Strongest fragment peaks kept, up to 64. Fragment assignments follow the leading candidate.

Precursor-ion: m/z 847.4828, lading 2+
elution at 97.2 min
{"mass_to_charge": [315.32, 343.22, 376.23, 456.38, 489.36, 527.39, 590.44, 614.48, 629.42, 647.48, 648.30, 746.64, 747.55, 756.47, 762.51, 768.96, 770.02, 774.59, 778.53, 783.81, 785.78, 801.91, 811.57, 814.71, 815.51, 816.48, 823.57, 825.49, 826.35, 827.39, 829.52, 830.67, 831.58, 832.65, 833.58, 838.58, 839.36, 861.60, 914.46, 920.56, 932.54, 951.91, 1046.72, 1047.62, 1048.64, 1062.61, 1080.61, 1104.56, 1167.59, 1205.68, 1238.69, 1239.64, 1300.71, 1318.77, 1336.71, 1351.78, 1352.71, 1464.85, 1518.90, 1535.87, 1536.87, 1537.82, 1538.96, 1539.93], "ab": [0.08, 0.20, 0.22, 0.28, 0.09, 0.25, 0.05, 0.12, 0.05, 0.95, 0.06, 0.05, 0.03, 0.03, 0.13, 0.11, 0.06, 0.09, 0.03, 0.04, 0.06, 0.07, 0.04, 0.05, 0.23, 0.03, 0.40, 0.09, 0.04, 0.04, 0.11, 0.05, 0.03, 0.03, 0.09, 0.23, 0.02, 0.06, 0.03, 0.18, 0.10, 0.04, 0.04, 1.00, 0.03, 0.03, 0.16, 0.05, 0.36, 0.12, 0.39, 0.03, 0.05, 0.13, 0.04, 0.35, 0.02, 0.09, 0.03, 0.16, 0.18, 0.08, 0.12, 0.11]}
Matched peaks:
- y1, 376.23
- y2, 489.36
- y3, 590.44
- y4, 647.48
- y5, 762.51
- y6, 833.58
- y7, 920.56
- y8, 1080.61
- y9, 1167.59
- y10, 1238.69
- y11, 1351.78
- b1, 343.22
- b2, 456.38
- b3, 527.39
- b4, 614.48
- b5, 774.59
- b6, 861.60
- b7, 932.54
- b8, 1047.62
- b9, 1104.56
- b10, 1205.68
- b11, 1318.77
- y4-H2O, 629.42
- y6-H2O, 815.51
- y8-H2O, 1062.61
- b5-H2O, 756.47
- b7-H2O, 914.46
- b11-H2O, 1300.71
- a1, 315.32
- a5, 746.64
- parent-H2O++, 838.58
- y4 M+1, 648.30
- b8 M+1, 1048.64
- y10 M+1, 1239.64
- y11 M+1, 1352.71
Candidates, best first:
#1 (tmt)-LLASC(cam)SADGTLK(tmt): almost certain
Modified residues: a TMT 6/10/11-plex tag on the N-terminus, carbamidomethylation on C5 and a TMT 6/10/11-plex tag on K12; Elemental formula: C67[13C]8H130N16[15N]2O23S; Cleavages seen: 11 of 11; Organism: Homo sapiens; Precursor neutral mass: 1692.951 Da; Residues whose order the peaks leave open: none

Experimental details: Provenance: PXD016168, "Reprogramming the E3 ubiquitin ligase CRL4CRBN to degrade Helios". The biological source of the sample is Homo sapiens. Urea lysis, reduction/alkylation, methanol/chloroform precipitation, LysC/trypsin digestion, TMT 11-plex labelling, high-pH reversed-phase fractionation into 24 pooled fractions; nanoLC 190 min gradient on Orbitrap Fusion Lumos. Experimental condition: run type: fraction series; strain: Jurkat; material: cells; health: T-cell acute lymphoblastic leukemia cell line; time: 4 hours; tmt channels: vehicle (DMSO) x3, ALV1 1 µM, ALV2 1 µM; fraction: 14. Protease: trypsin. Spectra were recorded on Orbitrap Fusion Lumos using CID fragmentation. The fragment scans are low resolution (about ±0.5 m/z).